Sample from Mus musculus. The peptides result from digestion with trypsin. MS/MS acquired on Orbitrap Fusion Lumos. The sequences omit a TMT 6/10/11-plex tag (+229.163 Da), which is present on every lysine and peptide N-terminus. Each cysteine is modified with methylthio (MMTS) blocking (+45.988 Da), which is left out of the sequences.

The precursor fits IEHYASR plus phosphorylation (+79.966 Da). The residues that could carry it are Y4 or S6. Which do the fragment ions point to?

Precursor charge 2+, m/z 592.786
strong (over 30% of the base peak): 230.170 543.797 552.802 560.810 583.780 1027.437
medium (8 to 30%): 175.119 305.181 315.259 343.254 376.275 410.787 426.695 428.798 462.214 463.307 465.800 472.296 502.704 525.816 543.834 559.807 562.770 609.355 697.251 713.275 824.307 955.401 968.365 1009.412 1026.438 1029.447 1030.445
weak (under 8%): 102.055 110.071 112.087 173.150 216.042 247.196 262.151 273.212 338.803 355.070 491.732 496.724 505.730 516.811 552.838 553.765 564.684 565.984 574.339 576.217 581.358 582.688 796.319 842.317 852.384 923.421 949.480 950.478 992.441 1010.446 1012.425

The ions b(4)^2 at 426.695, b(5)^2 at 462.214 and b(4) at 852.384 fit Y4 and not S6. The position is Y4, as in IEHY(ph)ASR.

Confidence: 99%
Labelled peaks:
102.06 → immonium E
110.07 → immonium H
112.09 → immonium R-NH3
175.12 → y(1)
216.04 → immonium Y(ph)
230.17 → tag ion
262.15 → y(2)
315.26 → a(1)
343.25 → b(1)
426.70 → b(4)^2
462.21 → b(5)^2
472.30 → b(2)
496.72 → b(6)-H2O^2
505.73 → b(6)^2
543.80 → prec-H3PO4^2
576.22 → y(4)
581.36 → a(3)
583.78 → prec-H2O^2
609.36 → b(3)
713.28 → y(5)
824.31 → y(6)-H2O
842.32 → y(6)
852.38 → b(4)
923.42 → b(5)
992.44 → b(6)-H2O
1010.45 → b(6)